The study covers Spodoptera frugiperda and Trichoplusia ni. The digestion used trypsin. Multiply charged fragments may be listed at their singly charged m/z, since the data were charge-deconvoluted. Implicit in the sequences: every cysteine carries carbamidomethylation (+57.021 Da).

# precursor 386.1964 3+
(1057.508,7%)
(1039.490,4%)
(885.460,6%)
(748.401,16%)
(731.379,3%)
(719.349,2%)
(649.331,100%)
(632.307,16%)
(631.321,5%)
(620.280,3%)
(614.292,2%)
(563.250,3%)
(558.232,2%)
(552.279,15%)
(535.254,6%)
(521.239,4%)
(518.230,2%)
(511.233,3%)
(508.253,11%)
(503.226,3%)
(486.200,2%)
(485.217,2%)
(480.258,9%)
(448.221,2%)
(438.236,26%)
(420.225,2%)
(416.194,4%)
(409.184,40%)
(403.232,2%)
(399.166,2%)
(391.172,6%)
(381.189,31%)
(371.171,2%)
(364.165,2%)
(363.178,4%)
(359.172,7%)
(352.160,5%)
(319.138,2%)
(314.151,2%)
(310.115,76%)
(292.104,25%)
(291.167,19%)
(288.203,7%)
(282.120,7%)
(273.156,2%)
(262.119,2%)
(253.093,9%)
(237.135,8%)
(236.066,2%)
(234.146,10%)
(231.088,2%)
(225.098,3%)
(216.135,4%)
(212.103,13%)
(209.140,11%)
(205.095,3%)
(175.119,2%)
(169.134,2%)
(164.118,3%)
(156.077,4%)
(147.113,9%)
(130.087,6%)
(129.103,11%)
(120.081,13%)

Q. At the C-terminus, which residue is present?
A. Lysine (K).

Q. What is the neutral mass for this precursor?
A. M = (m/z − 1.00728) × 3 = 1155.567 Da.

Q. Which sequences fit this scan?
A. {"VGDHVPNFGSK": "confident, 99%"}

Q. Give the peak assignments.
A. immonium F (120.081), a2 (129.103), y1-NH3 (130.087), y1 (147.113), b4(2+) (205.095), internal HV-CO (209.140), internal PN (212.103), y2-H2O (216.135), internal DH-CO (225.098), y2 (234.146), internal HV (237.135), internal DH (253.093), internal NF (262.119), y3-H2O (273.156), y3 (291.167), internal GDH (310.115), internal NFG (319.138), internal DHV (352.160), internal PNF (359.172), a4 (381.189), b4-H2O (391.172), b4 (409.184), internal PNFG (416.194), y4-H2O (420.225), y4 (438.236), a5 (480.258), internal PNFGS (503.226), b5 (508.253), y5-NH3 (535.254), y5 (552.279), y6-H2O (631.321), y6-NH3 (632.307), y6 (649.331), b7 (719.349), y7-NH3 (731.379), y7 (748.401), y8 (885.460), y10-H2O (1039.490), y10 (1057.508)

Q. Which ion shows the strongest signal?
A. Identity of m/z 649.331: y6 - the last 6 residues (PNFGSK), charge 1+.

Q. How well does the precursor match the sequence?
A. Expected m/z 386.1964; deviation +0.1 ppm.

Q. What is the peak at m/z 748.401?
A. m/z 748.401 is due to y7, that is, the last 7 residues (VPNFGSK), charge 1+.

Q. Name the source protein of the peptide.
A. Leukotriene A-4 hydrolase isoform X1 (LOC113504874, A0A7E5WQX7, Trichoplusia ni), residues 119 to 129.